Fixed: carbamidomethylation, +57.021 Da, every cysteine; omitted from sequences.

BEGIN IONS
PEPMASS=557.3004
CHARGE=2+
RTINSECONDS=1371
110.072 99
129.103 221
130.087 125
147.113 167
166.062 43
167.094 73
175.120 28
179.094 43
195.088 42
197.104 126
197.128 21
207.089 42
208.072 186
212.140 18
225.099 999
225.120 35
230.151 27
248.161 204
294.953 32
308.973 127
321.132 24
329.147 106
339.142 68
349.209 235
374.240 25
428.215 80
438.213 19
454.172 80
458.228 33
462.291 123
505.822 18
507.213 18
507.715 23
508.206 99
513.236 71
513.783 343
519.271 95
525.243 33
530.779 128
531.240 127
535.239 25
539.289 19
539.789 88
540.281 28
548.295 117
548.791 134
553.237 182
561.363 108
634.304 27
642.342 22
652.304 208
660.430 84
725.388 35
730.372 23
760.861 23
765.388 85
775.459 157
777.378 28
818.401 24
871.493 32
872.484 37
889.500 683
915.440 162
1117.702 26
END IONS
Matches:
  SHNDVVLTTK	0.99
Modifications: none | Calculated monoisotopic mass: 1112.5826 Da | Share of listed intensity explained: 72% | Protein: DDB1- and CUL4-associated factor 10 (DCAF10, Q5QP82) | Residues: 526-535 | Observed mass: 1112.586 Da | Stretches of unproven order: none
What each peak is: imm H at 110.072, y1-H2O at 129.103, y1-NH3 at 130.087, y1 at 147.113, a2 at 197.104, b2-H2O at 207.089, b2 at 225.099, y2-H2O at 230.151, y2 at 248.161, b3-H2O at 321.132, int. NDV at 329.147, b3 at 339.142, y3 at 349.209, int. NDVV at 428.215, b4 at 454.172, y4 at 462.291, y9²⁺ at 513.783, a5 at 525.243, precursor-H2O²⁺ at 548.295, precursor-NH3²⁺ at 548.791, b5 at 553.237, y5 at 561.363, b6 at 652.304, y6 at 660.430, b7 at 765.388, y7 at 775.459, y8-H2O at 871.493, y8 at 889.500

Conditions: organism=Homo sapiens. Fragmentation mode: HCD.